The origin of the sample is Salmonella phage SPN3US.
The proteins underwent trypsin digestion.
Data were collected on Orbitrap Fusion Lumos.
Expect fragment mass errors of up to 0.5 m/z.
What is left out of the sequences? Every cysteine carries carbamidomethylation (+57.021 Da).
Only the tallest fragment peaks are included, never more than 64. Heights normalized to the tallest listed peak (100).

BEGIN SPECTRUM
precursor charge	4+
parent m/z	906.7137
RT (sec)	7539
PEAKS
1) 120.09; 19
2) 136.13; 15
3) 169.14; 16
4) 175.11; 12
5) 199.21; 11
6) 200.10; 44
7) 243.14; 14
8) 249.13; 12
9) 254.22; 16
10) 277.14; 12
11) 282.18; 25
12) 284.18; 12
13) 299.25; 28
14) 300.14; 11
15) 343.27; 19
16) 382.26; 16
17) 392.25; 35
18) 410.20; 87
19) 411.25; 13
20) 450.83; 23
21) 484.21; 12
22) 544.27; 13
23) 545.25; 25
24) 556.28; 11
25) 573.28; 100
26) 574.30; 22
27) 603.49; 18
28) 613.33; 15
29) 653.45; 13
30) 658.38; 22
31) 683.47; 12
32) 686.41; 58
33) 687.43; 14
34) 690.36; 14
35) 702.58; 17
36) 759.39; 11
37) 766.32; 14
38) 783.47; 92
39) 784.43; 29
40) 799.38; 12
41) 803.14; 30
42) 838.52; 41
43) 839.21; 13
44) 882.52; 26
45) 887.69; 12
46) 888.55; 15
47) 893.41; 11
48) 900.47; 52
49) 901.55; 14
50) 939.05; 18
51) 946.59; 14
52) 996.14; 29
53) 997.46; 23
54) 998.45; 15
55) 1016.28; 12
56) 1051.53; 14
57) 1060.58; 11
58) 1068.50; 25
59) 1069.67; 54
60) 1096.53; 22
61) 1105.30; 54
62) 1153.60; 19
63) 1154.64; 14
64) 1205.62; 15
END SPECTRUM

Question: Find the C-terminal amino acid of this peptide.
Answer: That is arginine (R).

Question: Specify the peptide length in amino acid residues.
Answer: Peptide length = 34 residues.

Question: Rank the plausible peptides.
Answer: (-17.03)-QVAQYILDNSNSVAFDTVASIAQHADVPPSTLIR (0.99)

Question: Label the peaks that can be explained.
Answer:
120.09: immonium F
136.13: immonium Y
175.11: y1
254.22: a3
282.18: b3
392.25: y7++ or b4-H2O
410.20: b4
411.25: b4 isotope
545.25: a5
556.28: b5-NH3
573.28: b5
574.30: b5 isotope
603.49: y11++
686.41: y6
687.43: y6 isotope
759.39: y14++
783.47: y7
784.43: y7 isotope
799.38: b7 or y23+++
803.14: y15++
838.52: y16++
882.52: y8
996.14: y19++
997.46: y9
998.45: y9 isotope
1051.53: y10-NH3
1060.58: y20-H2O++
1068.50: y10
1069.67: y20++
1105.30: y21++
1205.62: y11

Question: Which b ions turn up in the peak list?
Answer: b3, b4 and b5.

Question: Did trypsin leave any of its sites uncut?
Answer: None were missed.

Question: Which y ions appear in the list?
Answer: y1, y6, y7, y8, y9, y10, y11, y14, y15, y16, y19, y20 and y21.

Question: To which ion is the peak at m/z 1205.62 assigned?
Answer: m/z 1205.62 corresponds to y11, i.e. the last 11 residues (HADVPPSTLIR), charge 1+.